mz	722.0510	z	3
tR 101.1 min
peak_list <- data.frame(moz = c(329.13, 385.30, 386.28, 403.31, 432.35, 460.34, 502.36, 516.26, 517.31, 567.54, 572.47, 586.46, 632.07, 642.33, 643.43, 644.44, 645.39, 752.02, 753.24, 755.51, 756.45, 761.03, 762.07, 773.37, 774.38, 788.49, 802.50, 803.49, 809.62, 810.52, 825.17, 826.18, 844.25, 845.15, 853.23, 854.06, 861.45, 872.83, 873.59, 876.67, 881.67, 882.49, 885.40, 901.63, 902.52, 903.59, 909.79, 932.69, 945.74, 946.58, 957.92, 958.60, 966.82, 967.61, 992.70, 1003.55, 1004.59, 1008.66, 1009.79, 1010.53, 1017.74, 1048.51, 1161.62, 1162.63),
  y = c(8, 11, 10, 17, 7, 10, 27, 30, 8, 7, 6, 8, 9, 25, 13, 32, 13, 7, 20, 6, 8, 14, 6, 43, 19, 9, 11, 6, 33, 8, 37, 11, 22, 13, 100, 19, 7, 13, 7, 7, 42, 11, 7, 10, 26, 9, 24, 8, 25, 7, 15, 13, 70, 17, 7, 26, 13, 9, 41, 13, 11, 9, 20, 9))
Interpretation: MTNLSLKPYLTEEQIQQK, possible / MTNLSLKPYITEEQIQQK, possible
I/L variants: identical fragment masses.
Peaks accounted for for the leading candidate: 853.23: y14++ | 966.82: y16++ | 773.37: y6 | 881.67: b15++ | 1009.79: b17++ | 825.17: b14++ | 809.62: y13++ | 644.44: y5 | 516.26: y4 | 502.36: y8++ or y12+++ | 1003.55: y8 | 902.52: y7 | 945.74: b16++ | 642.33: b6-H2O | 909.79: y15++ | 753.24: y12++ | 1161.62: b10 | 774.38: y6 13C | 403.31: y3 | 761.03: b13++ | 643.43: b6-H2O 13C | 1004.59: y8 13C | 645.39: y5 13C | 385.30: y3-H2O | 460.34: b4 | 1162.63: b10 13C | 903.59: y7 13C | 1048.51: b9 | 788.49: b7 | 632.07: b11++ | 517.31: y4 13C | 756.45: y6-NH3 | 329.13: b3-H2O | 432.35: a4 | 752.02: b13-H2O++ | 755.51: y6-H2O | 572.47: b10-H2O++

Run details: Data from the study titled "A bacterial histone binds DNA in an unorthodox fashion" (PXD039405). Whole cell extracts or sucrose-gradient fractions digested with LysC/trypsin (iST PreOmics kit); nano-LC C18 with DMSO/formic acid gradients; data-dependent positive mode on Q Exactive (HCD) or LTQ Orbitrap Velos (CID); MaxQuant label-free quantification. Peptides were generated by digestion with trypsin. Fragmentation method: CID. Low-resolution MS/MS; allow 0.5 m/z on fragment masses.